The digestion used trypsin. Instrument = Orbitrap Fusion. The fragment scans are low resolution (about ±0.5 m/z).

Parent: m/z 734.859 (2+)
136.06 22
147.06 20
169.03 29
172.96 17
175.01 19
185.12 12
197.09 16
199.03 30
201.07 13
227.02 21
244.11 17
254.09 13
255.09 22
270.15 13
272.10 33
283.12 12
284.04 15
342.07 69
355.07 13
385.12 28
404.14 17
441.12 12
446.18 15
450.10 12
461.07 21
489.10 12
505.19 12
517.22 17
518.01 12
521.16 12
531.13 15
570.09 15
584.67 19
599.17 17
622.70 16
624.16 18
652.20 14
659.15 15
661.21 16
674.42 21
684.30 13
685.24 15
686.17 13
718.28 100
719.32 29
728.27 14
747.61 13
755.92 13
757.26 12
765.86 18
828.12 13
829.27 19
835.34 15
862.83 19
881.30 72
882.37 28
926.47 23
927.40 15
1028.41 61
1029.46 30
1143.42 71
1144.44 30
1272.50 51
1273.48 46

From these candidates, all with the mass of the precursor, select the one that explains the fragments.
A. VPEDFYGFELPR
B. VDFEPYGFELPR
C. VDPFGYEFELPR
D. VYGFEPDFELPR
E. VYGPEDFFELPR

A

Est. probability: 99%
Fragment matches: 136.06 imm Y | 169.03 a2+ | 175.01 y1+ | 197.09 b2+ | 254.09 y2-H2O+ | 255.09 y2-NH3+ | 272.10 y2+ | 385.12 y3+ | 441.12 b4+ | 570.09 b5-H2O+ | 661.21 y5+ | 685.24 y11++ | 718.28 y6+ | 719.32 y6+ M+1 | 881.30 y7+ | 882.37 y7+ M+1 | 1028.41 y8+ | 1029.46 y8+ M+1 | 1143.42 y9+ | 1144.44 y9+ M+1 | 1272.50 y10+ | 1273.48 y10+ M+1